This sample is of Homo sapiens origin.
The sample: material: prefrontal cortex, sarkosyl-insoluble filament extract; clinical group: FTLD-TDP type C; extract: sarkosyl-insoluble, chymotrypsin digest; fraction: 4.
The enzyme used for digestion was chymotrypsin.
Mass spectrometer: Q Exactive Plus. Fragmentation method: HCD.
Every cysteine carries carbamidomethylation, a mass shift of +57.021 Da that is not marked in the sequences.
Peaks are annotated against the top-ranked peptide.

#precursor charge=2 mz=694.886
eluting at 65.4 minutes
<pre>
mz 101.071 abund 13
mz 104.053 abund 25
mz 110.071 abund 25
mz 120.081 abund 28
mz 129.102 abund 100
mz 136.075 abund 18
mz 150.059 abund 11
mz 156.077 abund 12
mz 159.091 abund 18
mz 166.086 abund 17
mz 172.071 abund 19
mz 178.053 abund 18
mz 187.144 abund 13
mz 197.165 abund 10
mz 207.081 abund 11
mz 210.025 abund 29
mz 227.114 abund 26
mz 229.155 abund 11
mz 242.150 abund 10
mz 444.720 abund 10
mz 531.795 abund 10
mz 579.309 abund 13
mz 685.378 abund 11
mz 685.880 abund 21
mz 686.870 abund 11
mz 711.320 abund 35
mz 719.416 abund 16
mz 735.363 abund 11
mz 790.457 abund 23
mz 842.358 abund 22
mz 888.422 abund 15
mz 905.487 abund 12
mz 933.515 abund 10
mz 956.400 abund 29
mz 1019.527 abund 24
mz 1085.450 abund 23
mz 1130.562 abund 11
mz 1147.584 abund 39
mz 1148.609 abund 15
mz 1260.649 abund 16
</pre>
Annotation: 1147.584 -> y10 | 120.081 -> imm F | 1019.527 -> y9 | 790.457 -> y7 | 685.880 -> prec-H2O^2+ | 166.086 -> y1 | 719.416 -> y6 | 101.071 -> imm Q | 905.487 -> y8 | 1130.562 -> y10-NH3
Candidate: KIQNDAGVRIQF (0.99)
Mods: none
Formula: C61H101N19O18
Calculated mass: 1387.7572 Da
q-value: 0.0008